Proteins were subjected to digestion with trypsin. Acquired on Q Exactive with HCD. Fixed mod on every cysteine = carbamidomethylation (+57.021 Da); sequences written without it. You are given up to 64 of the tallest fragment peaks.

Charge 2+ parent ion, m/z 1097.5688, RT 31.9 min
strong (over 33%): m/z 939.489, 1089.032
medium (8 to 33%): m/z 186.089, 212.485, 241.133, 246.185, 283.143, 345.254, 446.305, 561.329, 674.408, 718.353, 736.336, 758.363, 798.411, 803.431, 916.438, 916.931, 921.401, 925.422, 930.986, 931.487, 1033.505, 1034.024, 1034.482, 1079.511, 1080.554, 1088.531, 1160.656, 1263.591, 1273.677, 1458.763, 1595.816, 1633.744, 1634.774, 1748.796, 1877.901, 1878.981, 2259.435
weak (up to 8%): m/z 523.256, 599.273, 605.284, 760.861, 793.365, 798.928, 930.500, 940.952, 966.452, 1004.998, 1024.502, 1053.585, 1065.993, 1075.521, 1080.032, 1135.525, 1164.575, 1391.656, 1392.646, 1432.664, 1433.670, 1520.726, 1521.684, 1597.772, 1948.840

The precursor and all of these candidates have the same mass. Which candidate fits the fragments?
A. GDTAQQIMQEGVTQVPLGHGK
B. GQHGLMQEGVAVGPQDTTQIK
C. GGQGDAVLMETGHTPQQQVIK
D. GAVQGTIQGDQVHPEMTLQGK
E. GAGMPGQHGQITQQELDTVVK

Answer: E (GAGMPGQHGQITQQELDTVVK). Count the b and y ions that match: 1 for A, 4 for B, 1 for C, 2 for D and 23 for E.

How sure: very high, 99%
Annotation: [(186.089, "b3+"), (246.185, "y2+"), (345.254, "y3+"), (446.305, "y4+"), (561.329, "y5+"), (674.408, "y6+"), (760.861, "b15++"), (798.411, "y14++"), (916.438, "b18-H2O++"), (916.931, "b18-NH3++"), (921.401, "b10+"), (925.422, "b18++"), (930.500, "y17-H2O++"), (930.986, "y17-NH3++"), (931.487, "y17-NH3++ M+1"), (939.489, "y17++"), (966.452, "b19-NH3++"), (1004.998, "y18++"), (1024.502, "b20++"), (1033.505, "y19++"), (1034.482, "b11+"), (1088.531, "precursor-H2O++"), (1089.032, "precursor-NH3++"), (1135.525, "b12+"), (1263.591, "b13+"), (1273.677, "y11+"), (1391.656, "b14+"), (1458.763, "y13+"), (1595.816, "y14+"), (1633.744, "b16+"), (1748.796, "b17+")]